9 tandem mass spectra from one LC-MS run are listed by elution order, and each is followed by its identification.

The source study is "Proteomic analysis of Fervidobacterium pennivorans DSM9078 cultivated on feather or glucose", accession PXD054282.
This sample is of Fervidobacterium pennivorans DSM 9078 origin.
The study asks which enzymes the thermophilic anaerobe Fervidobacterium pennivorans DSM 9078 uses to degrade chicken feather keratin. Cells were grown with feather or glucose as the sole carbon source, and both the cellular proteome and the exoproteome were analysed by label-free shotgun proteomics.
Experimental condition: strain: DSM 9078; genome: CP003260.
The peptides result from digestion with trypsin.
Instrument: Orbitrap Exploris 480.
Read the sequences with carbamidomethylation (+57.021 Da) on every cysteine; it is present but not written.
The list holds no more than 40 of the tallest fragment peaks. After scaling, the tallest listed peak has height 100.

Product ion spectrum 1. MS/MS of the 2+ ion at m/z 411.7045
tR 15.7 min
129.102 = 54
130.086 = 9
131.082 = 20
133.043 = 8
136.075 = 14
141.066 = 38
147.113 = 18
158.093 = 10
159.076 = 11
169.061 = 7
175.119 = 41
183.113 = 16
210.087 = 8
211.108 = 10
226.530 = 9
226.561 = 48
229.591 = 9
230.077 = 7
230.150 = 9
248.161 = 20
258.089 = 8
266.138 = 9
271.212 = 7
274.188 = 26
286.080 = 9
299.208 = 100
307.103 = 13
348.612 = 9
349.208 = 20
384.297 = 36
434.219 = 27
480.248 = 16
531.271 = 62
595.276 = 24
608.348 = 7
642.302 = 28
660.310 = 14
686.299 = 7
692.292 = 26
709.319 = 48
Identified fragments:
y1 +K	147.113
y2 +T	248.161
y3 +T	349.208
y4 +M	480.248
y5 +D	595.276
y6 +N	709.319
y1-H2O	129.102
y1-NH3	130.086
y2-H2O	230.150
y6-NH3	692.292
b2-NH3	211.108
Suggested sequence: LNDMTTK
ID confidence: 99%
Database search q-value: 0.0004

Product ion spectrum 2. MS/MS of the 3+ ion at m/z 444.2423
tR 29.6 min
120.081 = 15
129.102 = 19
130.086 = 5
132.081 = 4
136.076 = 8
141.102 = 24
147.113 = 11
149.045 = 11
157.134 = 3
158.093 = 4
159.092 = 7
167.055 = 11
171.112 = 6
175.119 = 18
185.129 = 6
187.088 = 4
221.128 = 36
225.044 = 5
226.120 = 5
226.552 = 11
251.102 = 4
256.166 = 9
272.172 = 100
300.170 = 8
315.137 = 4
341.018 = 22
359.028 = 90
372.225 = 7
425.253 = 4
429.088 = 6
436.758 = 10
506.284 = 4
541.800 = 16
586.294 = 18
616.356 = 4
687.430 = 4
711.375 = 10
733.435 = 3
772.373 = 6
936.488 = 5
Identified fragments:
y1 +K	147.113
y3 +PQ	372.225
y9 2+	506.284
y10 2+ +A	541.800
y1-H2O	129.102
y1-NH3	130.086
a2	221.128
F immonium	120.081
Suggested sequence: TFAGLRPESPQK
ID confidence: 90%
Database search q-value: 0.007

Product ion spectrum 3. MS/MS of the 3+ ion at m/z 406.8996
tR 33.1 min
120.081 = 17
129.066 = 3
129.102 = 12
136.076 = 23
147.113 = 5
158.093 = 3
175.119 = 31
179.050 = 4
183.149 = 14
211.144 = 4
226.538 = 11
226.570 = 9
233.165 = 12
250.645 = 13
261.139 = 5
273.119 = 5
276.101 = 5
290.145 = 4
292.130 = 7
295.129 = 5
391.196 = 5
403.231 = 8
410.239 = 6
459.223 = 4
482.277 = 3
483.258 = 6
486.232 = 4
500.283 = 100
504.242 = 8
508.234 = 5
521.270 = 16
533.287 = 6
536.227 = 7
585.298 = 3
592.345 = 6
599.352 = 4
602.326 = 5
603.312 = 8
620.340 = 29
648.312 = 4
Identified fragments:
y1 +R	175.119
y2 +D	290.145
y3 +I	403.231
y4 +P	500.283
y4 2+	250.645
y5 +V	599.352
b4	521.270
b4 2+	261.139
b5 +V	620.340
y1-NH3	158.093
y2-NH3	273.119
y4-H2O	482.277
y4-NH3	483.258
b4-NH3	504.242
b5-H2O	602.326
b5-NH3	603.312
a5	592.345
int PI-CO	183.149
int PI	211.144
int YQ	292.130
int YQV	391.196
Y immonium	136.076
Suggested sequence: KTYQVVPIDR
ID confidence: 99%
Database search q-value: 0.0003

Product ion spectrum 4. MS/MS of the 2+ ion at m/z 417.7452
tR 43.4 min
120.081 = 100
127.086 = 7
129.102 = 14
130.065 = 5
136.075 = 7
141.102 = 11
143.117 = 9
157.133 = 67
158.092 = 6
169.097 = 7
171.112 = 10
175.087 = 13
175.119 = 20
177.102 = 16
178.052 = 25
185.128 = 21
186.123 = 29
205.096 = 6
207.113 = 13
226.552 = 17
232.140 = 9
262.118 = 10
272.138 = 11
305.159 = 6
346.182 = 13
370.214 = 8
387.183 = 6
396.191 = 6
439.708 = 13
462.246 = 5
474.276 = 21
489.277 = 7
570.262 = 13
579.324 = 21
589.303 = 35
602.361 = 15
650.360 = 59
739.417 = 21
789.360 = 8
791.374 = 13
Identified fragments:
y1 +R	175.119
y5	579.324
y6 +A	650.360
b2 +AI	185.128
y1-NH3	158.092
y2-NH3	305.159
a2	157.133
int AV-CO	143.117
int AV	171.112
F immonium	120.081
Suggested sequence: AIASAVFR
ID confidence: 90%
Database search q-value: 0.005

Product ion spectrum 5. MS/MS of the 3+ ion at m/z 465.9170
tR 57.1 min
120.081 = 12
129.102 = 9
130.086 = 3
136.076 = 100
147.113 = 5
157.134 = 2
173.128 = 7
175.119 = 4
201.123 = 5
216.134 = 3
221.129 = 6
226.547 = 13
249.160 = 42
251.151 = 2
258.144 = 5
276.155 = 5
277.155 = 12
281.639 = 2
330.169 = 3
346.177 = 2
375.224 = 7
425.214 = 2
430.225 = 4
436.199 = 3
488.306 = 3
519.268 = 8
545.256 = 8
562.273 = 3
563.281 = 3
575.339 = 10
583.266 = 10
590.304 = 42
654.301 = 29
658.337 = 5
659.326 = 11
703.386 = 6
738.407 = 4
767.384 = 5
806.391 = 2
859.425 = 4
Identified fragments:
y1 +K	147.113
y2 +E	276.155
y3 +V	375.224
y4 +I	488.306
y5 +S	575.339
y6 +Y	738.407
b2 +SK	216.134
b4 +VD	430.225
b5 +D	545.256
b6 +I	658.337
y1-H2O	129.102
y1-NH3	130.086
y2-H2O	258.144
Y immonium	136.076
Suggested sequence: SKVDDIYSIVEK
ID confidence: 99%
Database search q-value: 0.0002
Another precursor seems to contribute: YLAFNM(ox)R, 2+, precursor 465.73. Ions: y1 175.119, b2 277.155, y3 436.199, y4 583.266, y5 654.301, y6 767.384

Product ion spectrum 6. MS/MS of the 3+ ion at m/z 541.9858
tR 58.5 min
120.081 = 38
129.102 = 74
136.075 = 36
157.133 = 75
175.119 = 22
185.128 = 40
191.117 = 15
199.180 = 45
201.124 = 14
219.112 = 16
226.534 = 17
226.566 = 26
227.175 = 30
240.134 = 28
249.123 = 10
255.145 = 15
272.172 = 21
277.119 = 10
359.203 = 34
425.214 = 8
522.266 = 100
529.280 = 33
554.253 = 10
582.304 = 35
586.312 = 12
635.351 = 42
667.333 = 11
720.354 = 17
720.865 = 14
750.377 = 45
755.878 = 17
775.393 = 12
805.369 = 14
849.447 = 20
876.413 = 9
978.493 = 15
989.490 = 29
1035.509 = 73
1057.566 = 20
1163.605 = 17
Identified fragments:
y1 +R	175.119
y9	1057.566
y9 2+	529.280
y10 2+ +N	586.312
b2 +II	227.175
a2	199.180
Suggested sequence: IIILNPDNSVKEIR
ID confidence: 90%
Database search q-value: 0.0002
Another precursor seems to contribute: LAFEKGEVDIYSPR, 3+, precursor 541.95. Ions: b2 185.128, y2 272.172, y3 359.203, y4 522.266, y5 635.351, y6 750.377, b7 775.393, y7 849.447, y8 978.493, b9 989.490, y9 1035.509, y10 1163.605

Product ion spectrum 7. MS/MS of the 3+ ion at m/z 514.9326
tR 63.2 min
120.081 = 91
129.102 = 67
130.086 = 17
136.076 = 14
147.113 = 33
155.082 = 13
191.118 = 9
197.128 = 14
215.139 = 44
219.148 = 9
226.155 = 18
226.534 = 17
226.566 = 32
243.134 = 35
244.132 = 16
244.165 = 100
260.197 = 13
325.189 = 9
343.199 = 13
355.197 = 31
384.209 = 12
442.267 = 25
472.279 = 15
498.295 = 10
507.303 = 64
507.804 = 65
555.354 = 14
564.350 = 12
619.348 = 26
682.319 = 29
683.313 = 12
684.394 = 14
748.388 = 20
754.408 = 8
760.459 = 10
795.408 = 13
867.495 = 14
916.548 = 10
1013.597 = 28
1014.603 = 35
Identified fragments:
y1 +K	147.113
y2 +P	244.165
y4 +VE	472.279
y5 +F	619.348
y6 +E	748.388
b6	682.319
b7 +L	795.408
y1-H2O	129.102
y1-NH3	130.086
y2-H2O	226.155
y3-H2O	355.197
a2	191.118
F immonium	120.081
Y immonium	136.076
Suggested sequence: FAKDYGLEFVEPK
ID confidence: 99%
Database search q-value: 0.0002

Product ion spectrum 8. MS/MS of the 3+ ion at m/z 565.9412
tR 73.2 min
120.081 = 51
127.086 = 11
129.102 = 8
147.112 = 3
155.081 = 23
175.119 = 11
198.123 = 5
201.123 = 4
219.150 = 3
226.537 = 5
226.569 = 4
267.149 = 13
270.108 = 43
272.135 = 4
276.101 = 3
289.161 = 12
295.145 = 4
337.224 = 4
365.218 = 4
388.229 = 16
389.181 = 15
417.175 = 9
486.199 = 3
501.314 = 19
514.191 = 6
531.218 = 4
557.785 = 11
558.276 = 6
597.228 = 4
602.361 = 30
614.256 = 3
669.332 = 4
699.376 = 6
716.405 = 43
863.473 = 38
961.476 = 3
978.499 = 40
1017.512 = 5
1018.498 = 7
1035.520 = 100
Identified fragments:
y1 +K	147.112
y5	669.332
b2 +FF	295.145
y1-H2O	129.102
a2	267.149
F immonium	120.081
Suggested sequence: FFVEDKNFVEM(ox)FK
ID confidence: 90%
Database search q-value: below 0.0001

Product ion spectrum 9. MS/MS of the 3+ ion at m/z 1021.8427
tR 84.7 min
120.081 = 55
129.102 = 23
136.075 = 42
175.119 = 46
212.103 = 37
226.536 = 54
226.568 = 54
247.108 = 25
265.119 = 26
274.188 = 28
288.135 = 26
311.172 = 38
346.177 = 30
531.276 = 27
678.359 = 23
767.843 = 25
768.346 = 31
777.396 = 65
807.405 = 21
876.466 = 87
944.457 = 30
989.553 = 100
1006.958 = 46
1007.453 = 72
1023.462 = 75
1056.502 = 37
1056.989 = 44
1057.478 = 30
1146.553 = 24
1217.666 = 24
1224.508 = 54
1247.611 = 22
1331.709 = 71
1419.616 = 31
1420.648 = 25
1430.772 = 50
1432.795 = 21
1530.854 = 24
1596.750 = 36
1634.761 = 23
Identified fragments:
y7	777.396
y8 +V	876.466
y9 +I	989.553
y11 +DI	1217.666
y12 +N	1331.709
y13 +V	1430.772
b11	1224.508
b14 2+ +PNV	767.843
y1-H2O	129.102
b3-H2O	288.135
int PNV	311.172
F immonium	120.081
b14 2+ iso1	768.346
Suggested sequence: GTFCVENCGKAPNVVVNDIIVSEATIEK
ID confidence: 90%
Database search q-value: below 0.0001
Another precursor seems to contribute: YTVADWTIVGGTYNTGDTTTHEFGAEVR, 3+, precursor 1021.14. Ions: y1 175.119, b2 265.119, y2 274.188, y6 678.359, y7 807.405, y8 944.457, y10 1146.553